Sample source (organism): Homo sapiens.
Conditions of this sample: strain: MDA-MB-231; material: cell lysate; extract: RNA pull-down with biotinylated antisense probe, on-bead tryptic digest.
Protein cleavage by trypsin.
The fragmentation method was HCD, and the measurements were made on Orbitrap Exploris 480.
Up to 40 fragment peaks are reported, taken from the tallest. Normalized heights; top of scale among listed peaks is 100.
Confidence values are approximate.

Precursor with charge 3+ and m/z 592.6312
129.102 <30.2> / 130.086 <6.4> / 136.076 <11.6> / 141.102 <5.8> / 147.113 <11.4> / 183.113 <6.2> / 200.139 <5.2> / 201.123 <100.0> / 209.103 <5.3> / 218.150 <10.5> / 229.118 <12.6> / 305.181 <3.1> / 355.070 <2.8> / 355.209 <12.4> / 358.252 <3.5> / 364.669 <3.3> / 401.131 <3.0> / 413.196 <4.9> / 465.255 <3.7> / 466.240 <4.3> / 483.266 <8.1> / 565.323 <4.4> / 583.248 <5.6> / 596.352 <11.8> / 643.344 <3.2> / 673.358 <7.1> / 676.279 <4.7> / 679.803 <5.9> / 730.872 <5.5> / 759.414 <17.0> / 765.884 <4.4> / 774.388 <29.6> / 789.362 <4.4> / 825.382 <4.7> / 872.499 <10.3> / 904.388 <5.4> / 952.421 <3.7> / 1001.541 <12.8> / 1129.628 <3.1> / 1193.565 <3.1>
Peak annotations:
- 201.123: a2+
- 129.102: y1-H2O+
- 774.388: y13++
- 759.414: y6+
- 1001.541: y8+
- 229.118: b2+
- 355.209: y3+
- 596.352: y5+
- 136.076: immonium Y
- 147.113: y1+
- 218.150: y2+
- 872.499: y7+
- 483.266: y4+
- 673.358: y11++
- 130.086: y1-NH3+
- 730.872: y12++
- 904.388: b8+
- 209.103: int HA
- 200.139: y2-H2O+
- 565.323: y9++
- 466.240: y4-NH3+
- 465.255: y4-H2O+
- 1129.628: y9+
Ranking:
1. N[+0.9840]LSDSEKELYIQHAK	0.98
Chemical formula: C77H122N20O28
Precursor mass error: -1.1 ppm
Cleavages seen: 12 of 14
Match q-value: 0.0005
Species: Homo sapiens